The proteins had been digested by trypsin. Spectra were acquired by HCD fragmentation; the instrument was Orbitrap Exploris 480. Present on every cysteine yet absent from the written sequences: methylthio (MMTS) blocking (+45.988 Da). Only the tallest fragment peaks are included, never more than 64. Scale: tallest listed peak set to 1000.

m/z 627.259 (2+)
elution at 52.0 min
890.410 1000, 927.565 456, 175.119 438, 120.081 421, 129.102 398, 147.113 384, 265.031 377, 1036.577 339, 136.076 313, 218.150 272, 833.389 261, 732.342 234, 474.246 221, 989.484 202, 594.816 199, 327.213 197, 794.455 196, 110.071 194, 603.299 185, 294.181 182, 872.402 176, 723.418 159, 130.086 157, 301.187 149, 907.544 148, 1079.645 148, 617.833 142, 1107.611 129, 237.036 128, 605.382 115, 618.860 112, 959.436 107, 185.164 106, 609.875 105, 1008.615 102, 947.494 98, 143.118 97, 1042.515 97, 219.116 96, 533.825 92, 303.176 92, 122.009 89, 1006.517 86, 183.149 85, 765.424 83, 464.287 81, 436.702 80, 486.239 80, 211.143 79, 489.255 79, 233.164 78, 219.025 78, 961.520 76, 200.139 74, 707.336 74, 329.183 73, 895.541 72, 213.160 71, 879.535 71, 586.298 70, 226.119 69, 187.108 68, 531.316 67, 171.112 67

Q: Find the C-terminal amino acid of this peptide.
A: R, arginine.

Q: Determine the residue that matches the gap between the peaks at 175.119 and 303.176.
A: The separation is 128.057, consistent with glutamine (Q) at residue mass 128.059.

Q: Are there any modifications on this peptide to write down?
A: No modifications to list.

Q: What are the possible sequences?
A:
1) CDVGTENWQR - very high

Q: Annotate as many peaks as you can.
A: 890.41 -> y7, 175.12 -> y1, 265.03 -> b2, 833.39 -> y6, 732.34 -> y5, 989.48 -> y8, 603.30 -> y4, 872.40 -> y7-18, 237.04 -> a2, 303.18 -> y2, 122.01 -> a1, 436.70 -> y7-18(2+), 486.24 -> y8-18(2+), 489.26 -> y3

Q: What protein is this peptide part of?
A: Myomesin-1 (Myom1, A0A8I6GBP8), residues 679 to 688.